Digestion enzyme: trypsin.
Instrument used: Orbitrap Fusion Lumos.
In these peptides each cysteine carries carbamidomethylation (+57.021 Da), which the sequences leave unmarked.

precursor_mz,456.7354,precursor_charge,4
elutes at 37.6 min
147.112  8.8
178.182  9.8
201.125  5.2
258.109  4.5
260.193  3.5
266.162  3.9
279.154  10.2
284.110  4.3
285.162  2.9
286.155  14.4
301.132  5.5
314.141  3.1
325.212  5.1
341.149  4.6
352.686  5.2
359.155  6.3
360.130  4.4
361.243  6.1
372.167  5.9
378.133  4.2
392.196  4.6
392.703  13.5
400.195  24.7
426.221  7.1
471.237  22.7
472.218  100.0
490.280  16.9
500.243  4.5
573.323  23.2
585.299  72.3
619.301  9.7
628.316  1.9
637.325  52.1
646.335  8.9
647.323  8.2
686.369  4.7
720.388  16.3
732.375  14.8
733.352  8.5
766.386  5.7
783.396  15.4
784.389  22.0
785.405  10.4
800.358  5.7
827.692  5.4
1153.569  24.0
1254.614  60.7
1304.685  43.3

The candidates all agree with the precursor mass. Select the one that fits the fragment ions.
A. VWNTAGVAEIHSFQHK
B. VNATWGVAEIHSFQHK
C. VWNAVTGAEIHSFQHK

C fits best.

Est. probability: 99%
Peak assignments: 147.112 y1, 258.109 internal GAE, 266.162 y2-H2O, 286.155 b2, 359.155 internal TGAE, 372.167 internal WNA, 392.196 y6++, 400.195 b3, 471.237 b4, 619.301 y11-NH3++, 628.316 y5-H2O, 646.335 y5, 783.396 y6, 1153.569 y10, 1254.614 y11